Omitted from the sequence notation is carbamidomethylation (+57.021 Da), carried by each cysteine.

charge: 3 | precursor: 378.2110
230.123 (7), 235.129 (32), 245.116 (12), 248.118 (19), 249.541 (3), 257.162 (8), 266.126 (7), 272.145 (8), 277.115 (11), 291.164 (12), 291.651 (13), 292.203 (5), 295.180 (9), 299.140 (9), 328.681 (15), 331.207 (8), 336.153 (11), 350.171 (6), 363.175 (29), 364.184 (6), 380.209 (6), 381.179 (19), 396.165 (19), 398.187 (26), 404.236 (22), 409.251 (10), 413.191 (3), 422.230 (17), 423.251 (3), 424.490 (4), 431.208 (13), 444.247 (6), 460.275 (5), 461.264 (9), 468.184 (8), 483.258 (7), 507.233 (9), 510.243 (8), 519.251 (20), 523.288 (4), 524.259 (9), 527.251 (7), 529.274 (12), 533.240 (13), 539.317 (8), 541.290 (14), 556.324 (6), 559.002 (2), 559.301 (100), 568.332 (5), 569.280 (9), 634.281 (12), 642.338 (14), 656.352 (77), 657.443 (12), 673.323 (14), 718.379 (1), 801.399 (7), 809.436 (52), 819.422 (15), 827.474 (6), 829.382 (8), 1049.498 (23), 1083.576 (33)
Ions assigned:
| m/z | ion |
|---|---|
| 559.301 | y_4 |
| 656.352 | y_5 |
| 363.175 | internal PHQ |
| 328.681 | y_5^2 |
| 819.422 | y_6 |
| 541.290 | y_4-H2O |
| 510.243 | internal PHQF |
| 556.324 | b_5-H2O |
| 413.191 | internal HQF |
Peptide: TLVYPHQFK (90%)
Mods: none
Calculated monoisotopic mass: 1131.6077 Da
Mass error: +3.1 ppm

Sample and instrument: Organism(s): Flavobacterium johnsoniae. Proteins were proteolysed with trypsin. Source instrument: timsTOF Pro.